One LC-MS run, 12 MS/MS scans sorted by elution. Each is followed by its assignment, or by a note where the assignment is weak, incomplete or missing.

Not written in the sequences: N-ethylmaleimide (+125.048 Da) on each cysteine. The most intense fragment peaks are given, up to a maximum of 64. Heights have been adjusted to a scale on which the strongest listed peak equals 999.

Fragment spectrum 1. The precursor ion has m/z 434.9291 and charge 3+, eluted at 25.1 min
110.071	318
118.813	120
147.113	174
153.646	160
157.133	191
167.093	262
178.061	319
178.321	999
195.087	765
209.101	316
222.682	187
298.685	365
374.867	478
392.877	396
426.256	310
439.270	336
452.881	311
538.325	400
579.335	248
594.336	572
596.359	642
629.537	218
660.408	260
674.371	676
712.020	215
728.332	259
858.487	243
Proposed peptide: ARPTPAIPARPR (90%)
Identified fragments: 596.359 y5, 298.685 y5²⁺, 439.270 y8²⁺, 538.325 y10²⁺, 594.336 b6, 579.335 y5-NH3, 858.487 b9-NH3

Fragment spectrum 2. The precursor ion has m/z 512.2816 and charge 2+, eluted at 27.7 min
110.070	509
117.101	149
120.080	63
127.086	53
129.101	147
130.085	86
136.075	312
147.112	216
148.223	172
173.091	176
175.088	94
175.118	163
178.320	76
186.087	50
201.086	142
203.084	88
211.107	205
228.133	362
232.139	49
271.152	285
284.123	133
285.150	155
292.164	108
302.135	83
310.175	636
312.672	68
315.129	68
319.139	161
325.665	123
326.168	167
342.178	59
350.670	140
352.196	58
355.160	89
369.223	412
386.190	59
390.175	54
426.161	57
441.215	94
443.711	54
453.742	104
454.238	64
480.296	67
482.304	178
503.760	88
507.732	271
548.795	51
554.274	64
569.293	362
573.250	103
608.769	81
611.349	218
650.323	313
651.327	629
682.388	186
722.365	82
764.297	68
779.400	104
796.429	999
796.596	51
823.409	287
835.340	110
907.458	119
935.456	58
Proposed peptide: VQNAELPPR (98%)
Identified fragments: 175.118 y1, 369.223 y3, 482.304 y4, 611.349 y5, 682.388 y6, 796.429 y7, 228.133 b2, 342.178 b3, 352.196 y3-NH3, 779.400 y7-NH3, 907.458 y8-NH3, 453.742 y8-H2O²⁺, 454.238 y8-NH3²⁺, 211.107 b2-NH3, 503.760 p-NH3²⁺, 315.129 int. NAE

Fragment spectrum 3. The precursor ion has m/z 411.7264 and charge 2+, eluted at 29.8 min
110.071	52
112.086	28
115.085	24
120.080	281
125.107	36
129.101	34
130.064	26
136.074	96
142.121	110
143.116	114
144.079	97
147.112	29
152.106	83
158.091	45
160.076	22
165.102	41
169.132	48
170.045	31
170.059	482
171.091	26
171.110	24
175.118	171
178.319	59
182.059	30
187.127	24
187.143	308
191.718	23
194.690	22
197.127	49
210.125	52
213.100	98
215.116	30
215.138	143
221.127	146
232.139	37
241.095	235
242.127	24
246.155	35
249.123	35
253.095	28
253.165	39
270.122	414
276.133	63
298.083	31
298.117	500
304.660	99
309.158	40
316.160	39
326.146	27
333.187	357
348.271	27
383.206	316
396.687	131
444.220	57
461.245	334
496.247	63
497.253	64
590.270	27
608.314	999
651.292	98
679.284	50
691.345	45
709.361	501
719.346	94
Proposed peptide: LTFQSAR (98%)
Identified fragments: 175.118 y1, 246.155 y2, 333.187 y3, 461.245 y4, 608.314 y5, 304.660 y5²⁺, 709.361 y6, 215.138 b2, 158.091 y1-NH3, 316.160 y3-NH3, 444.220 y4-NH3, 691.345 y6-H2O, 197.127 b2-H2O, 187.143 a2, 221.127 int. TF-CO, 249.123 int. TF, 276.133 int. FQ, 112.086 R-NH3 immonium, 120.080 F immonium

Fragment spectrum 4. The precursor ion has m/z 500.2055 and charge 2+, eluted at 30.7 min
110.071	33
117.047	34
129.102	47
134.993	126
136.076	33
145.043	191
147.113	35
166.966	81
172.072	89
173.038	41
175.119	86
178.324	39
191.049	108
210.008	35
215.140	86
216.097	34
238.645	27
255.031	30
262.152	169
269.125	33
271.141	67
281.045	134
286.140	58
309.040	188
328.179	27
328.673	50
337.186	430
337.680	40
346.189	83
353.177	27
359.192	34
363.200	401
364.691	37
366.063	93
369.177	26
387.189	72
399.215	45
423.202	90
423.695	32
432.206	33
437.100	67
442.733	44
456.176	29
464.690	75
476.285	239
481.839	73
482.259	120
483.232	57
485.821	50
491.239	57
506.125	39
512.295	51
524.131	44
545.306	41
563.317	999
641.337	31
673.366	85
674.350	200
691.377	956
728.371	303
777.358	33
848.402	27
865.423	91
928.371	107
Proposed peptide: unidentified

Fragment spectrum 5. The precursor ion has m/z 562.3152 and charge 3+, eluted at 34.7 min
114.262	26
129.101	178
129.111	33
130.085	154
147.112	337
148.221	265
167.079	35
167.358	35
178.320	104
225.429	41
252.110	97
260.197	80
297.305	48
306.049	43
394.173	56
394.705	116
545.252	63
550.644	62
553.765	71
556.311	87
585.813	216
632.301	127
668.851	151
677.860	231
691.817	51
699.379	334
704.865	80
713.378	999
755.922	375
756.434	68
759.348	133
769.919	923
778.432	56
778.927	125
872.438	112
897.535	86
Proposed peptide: RVSSSDRPTALPSALK (90%)
Identified fragments: 147.112 y1, 260.197 y2, 897.535 y9, 632.301 b6, 394.705 b7²⁺, 585.813 b11²⁺, 677.860 b13²⁺, 713.378 b14²⁺, 769.919 b15²⁺, 129.101 y1-H2O, 130.085 y1-NH3, 755.922 y15-H2O²⁺, 668.851 b13-H2O²⁺, 704.865 b14-NH3²⁺, 556.311 p-H2O³⁺

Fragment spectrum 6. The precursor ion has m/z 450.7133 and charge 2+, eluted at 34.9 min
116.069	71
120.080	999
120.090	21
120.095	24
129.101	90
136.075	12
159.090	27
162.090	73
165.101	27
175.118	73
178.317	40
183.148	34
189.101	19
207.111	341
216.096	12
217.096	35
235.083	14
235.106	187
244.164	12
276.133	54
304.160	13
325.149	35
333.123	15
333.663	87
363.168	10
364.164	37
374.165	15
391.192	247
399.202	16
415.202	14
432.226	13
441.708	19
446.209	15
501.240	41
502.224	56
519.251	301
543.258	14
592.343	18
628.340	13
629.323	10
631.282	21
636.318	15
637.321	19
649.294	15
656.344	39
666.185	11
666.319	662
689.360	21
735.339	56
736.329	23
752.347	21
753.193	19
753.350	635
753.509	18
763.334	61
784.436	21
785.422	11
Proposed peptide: FSFQSER (98%)
Identified fragments: 175.118 y1, 304.160 y2, 391.192 y3, 519.251 y4, 666.319 y5, 333.663 y5²⁺, 753.350 y6, 235.106 b2, 374.165 y3-NH3, 501.240 y4-H2O, 502.224 y4-NH3, 649.294 y5-NH3, 325.149 y5-NH3²⁺, 735.339 y6-H2O, 736.329 y6-NH3, 217.096 b2-H2O, 364.164 b3-H2O, 207.111 a2, 441.708 p-H2O²⁺, 216.096 int. QS, 276.133 int. FQ, 363.168 int. SFQ, 120.080 F immonium

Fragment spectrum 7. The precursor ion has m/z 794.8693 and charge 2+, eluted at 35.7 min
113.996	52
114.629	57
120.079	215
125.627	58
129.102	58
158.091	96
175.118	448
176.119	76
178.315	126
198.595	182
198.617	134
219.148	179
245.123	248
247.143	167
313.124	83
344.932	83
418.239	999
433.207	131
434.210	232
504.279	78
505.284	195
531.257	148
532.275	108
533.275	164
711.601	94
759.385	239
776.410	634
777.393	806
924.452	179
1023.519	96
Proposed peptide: YGNGSSVFTNSGATAR (85%); or something else (15%)
Identified fragments: 175.118 y1, 418.239 y4, 777.393 y8, 924.452 y9, 1023.519 y10, 158.091 y1-NH3, 219.148 int. VF-CO, 247.143 int. VF, 120.079 F immonium, 176.119 y1 iso1

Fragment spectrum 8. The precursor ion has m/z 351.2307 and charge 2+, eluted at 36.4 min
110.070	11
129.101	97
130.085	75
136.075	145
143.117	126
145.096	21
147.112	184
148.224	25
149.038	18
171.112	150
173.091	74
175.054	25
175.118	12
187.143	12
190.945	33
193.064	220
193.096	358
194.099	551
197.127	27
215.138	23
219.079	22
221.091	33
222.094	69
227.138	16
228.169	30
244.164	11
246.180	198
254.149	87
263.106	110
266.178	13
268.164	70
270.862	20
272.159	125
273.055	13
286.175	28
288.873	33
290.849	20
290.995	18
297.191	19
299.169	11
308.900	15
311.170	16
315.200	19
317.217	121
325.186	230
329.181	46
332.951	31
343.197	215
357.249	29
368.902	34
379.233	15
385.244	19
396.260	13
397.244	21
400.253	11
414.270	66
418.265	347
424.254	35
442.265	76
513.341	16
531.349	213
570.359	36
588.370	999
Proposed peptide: LGITAVK (95%)
Identified fragments: 147.112 y1, 246.180 y2, 317.217 y3, 418.265 y4, 531.349 y5, 266.178 y5²⁺, 588.370 y6, 171.112 b2, 385.244 b4, 129.101 y1-H2O, 130.085 y1-NH3, 228.169 y2-H2O, 400.253 y4-H2O, 513.341 y5-H2O, 570.359 y6-H2O, 286.175 y6-NH3²⁺, 143.117 a2, 357.249 a4, 145.096 int. TA-CO, 173.091 int. TA, 187.143 int. IT-CO, 197.127 int. IT-H2O, 215.138 int. IT, 254.149 int. GIT-H2O, 272.159 int. GIT, 343.197 int. GITA

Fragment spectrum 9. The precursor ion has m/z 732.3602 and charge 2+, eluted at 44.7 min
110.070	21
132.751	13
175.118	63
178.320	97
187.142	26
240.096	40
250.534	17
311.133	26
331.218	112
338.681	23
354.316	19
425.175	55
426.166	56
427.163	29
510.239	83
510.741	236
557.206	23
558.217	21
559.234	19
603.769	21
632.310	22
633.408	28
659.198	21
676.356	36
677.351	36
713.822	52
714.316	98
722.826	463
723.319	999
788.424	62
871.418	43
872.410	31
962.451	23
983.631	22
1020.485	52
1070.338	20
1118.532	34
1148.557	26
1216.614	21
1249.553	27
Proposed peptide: no reliable match

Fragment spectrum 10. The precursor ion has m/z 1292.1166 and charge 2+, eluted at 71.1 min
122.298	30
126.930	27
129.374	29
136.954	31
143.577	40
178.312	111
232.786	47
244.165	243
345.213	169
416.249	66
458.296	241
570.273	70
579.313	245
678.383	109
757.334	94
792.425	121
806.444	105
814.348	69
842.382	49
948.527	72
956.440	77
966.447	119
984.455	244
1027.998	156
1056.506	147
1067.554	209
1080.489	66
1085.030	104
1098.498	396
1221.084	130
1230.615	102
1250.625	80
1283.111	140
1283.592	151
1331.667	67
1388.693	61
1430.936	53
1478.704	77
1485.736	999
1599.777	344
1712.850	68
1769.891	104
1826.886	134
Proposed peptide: no confident match

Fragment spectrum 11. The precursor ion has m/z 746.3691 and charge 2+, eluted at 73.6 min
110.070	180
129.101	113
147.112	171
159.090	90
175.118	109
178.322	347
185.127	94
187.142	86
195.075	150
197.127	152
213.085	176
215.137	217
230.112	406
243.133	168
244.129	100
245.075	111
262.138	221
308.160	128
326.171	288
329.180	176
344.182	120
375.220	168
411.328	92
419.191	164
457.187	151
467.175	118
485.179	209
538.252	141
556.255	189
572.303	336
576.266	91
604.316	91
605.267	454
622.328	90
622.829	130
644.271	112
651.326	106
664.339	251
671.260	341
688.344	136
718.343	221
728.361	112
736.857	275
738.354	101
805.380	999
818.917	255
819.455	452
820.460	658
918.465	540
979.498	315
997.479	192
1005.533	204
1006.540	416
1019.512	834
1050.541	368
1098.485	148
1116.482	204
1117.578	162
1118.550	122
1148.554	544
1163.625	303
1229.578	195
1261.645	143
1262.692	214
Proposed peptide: ETLETLSLWEDR (99%)
Identified fragments: 175.118 y1, 419.191 y3, 605.267 y4, 718.343 y5, 805.380 y6, 918.465 y7, 1019.512 y8, 1148.554 y9, 1261.645 y10, 344.182 b3, 622.328 y10-H2O²⁺, 213.085 b2-H2O, 326.171 b3-H2O, 556.255 b5-H2O, 159.090 W immonium, 622.829 y10-H2O²⁺ iso1
Probably co-isolated: TQVLAGGLEITDFK (2+, m/z 746.40): 147.112 y1, 230.112 b2, 329.180 b3, 1050.541 y10, 1163.625 y11, 1262.692 y12

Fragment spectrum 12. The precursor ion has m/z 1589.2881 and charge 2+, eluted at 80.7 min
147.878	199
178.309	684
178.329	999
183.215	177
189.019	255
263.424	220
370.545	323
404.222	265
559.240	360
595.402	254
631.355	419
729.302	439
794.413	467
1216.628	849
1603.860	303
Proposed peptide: [+42.0106]-SSPSSASTPSSYPAPQPTNSLLLAYQVQTR (60%); or something else (40%)
Identified fragments: 404.222 y3, 631.355 y5, 794.413 y6, 1603.860 y14, 559.240 b6, 729.302 b8-H2O

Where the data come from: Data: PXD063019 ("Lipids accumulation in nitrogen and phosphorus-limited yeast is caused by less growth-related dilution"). Organisms in this study: Yarrowia lipolytica and Rhodotorula toruloides. Digestion of the proteins employed trypsin. Fragmented using HCD.